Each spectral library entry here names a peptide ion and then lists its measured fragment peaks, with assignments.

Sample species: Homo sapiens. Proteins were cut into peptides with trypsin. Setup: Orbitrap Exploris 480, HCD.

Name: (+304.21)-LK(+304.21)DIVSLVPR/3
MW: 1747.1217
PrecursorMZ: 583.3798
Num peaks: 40
120.080 24
136.076 12
175.119 35 y1
230.170 34
233.180 15
255.145 31 y2-NH3
272.171 29 y2
305.214 18 whole tag
321.208 10
323.225 11
371.240 12 y3
418.298 12 b1
425.803 9 b2^2
440.281 15
451.319 26
483.317 33 b3^2
486.288 18
539.858 16 b4^2
571.356 18 y5
589.393 15 b5^2
623.905 24 b6-H2O^2
632.908 28 b6^2
670.425 10 y6
689.451 13 b7^2
760.487 10 internal-K(+304.21)DIV
783.507 55 y7
788.498 10
793.999 45
794.500 74
796.507 57
797.008 91
797.508 100
810.505 19
898.533 14 y8
1425.854 38
1427.857 41
1433.876 22
1435.879 20
1437.893 51
1439.895 37
ID confidence: 99%

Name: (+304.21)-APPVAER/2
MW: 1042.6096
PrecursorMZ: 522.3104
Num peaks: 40
110.071 18
136.071 9
136.075 13
155.081 30
158.092 12 y1-NH3
175.119 75 y1
209.652 10
230.170 34
232.176 7
233.180 14
285.681 10
294.179 10 internal-PPV
305.214 66 whole tag
323.224 33
327.195 9
348.256 17 a1
365.217 12 internal-PPVA
376.251 61 b1
388.287 13
390.303 13
418.297 42
451.319 38
473.303 9 b2
494.260 12 internal-PPVAE
505.330 12
511.287 9
552.367 7
608.339 23
651.344 36 y6-NH3
668.371 50 y6
669.424 13 b4
740.462 8 b5
814.451 13
866.455 8
871.472 13
882.478 52
883.479 84
886.488 61
888.496 92
889.496 100
ID confidence: 95%